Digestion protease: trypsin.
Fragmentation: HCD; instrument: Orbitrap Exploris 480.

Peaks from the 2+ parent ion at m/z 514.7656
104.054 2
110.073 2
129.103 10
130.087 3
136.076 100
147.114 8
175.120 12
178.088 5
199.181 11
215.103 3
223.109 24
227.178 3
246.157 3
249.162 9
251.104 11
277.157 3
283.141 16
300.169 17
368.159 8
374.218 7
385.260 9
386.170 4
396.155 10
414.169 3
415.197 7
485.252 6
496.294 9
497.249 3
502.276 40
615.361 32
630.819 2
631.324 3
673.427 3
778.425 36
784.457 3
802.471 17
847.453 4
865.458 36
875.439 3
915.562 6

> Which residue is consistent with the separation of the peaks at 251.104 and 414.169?
They sit 163.065 apart, and that matches tyrosine (Y) (residue mass 163.063).

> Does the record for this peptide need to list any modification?
No.

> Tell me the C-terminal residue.
Arginine [R].

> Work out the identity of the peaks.
imm(Y): 136.076
y4: 502.276
y6: 778.425
y7: 865.458
y5: 615.361
a2: 223.109
y1: 175.120
b2: 251.104
b3-H2O: 396.155
int YI-CO: 249.162
y3: 374.218
y4-NH3: 485.252
a3: 386.170
y7-H2O: 847.453
y2: 246.157
b3: 414.169
int YI: 277.157

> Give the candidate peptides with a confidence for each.
- YSYIQQAR: 99%

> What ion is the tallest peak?
Assignment for m/z 136.076: imm(Y), i.e. the immonium ion of tyrosine.

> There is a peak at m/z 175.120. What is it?
Peak at m/z 175.120, assigned y1: the last residue (R), charge 1+.

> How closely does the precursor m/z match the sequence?
The m/z calculates to 514.7616, so the error is +7.7 ppm.